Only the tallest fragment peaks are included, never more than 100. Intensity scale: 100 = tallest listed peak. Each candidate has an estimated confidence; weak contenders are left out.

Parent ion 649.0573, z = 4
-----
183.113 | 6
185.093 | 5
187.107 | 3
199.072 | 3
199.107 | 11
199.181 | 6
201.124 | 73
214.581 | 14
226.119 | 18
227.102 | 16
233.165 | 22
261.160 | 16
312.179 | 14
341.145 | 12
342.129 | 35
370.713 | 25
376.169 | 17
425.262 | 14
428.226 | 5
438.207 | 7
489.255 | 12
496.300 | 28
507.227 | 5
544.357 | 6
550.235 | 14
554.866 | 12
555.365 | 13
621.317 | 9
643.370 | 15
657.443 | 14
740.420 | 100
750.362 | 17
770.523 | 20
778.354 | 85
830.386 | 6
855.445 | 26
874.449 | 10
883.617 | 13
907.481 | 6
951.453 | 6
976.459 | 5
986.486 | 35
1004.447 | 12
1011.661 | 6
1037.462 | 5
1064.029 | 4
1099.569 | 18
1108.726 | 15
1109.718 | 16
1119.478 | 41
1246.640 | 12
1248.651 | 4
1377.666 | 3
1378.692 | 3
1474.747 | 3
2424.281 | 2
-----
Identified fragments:
EP-CO internal	199.107
EP internal	227.102
FL-CO internal	233.165
FL internal	261.160
y2	312.179
PED internal	342.129
y6++	370.713
PMF internal	376.169
y3	425.262
y7++	428.226
b7++	438.207
PMFL internal	489.255
y4	496.300
FLMD internal	507.227
y5	643.370
y6	740.420
a6	750.362
b6	778.354
y7	855.445
a8	976.459
y8	986.486
b8	1004.447
y9	1099.569
b9	1119.478
y10	1246.640
y11	1377.666
Top hit: FMRDVEPEDPMFLMDPFAIHR
Chance of being right: 99%
Modified residues: none
Monoisotopic mass: 2592.1964 Da
Bonds covered: 14 of 20
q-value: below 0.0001

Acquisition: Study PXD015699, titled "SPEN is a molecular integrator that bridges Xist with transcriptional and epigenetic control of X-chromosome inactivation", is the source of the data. The sample was prepared from Mus musculus. Proteolytic enzyme: trypsin. Acquired on Q Exactive HF-X with HCD.